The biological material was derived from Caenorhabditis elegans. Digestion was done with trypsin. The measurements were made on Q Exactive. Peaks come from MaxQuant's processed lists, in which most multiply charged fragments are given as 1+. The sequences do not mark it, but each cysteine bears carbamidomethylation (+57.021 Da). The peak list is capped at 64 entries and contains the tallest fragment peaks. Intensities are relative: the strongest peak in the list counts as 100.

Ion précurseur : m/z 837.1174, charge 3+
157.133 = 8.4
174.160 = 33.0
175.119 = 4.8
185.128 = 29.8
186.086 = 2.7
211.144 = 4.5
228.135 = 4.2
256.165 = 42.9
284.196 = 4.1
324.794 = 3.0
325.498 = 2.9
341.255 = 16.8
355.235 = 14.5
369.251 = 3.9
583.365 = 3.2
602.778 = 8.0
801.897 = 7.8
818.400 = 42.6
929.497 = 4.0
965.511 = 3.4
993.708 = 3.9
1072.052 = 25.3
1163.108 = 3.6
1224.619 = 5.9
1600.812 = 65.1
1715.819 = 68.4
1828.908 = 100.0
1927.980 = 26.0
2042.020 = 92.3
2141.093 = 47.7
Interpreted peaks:
mz,ion
157.133,a2+
175.119,y1+
185.128,b2+
228.135,int(VQ)
256.165,b3+
284.196,int(AIV)
341.255,a4+
355.235,int(AAIV)
369.251,b4+
818.400,y8+
1163.108,y22++
1600.812,y15+
1715.819,y16+
1828.908,y17+
1927.980,y18+
2042.020,y19+
2141.093,y20+
Hits:
- LAAIVNVIDGNRVQIDGPSSDVTR [probable, 90%]
Mods: none
Precursor error: +0.3 ppm
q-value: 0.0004
Source protein: Large ribosomal subunit protein eL14 (rpl-14, Q9XVE9)
Taxon: Caenorhabditis elegans
Observed mass: 2508.330 Da
Residues whose order the peaks leave open: L1-A2, G10-D16, G17-T23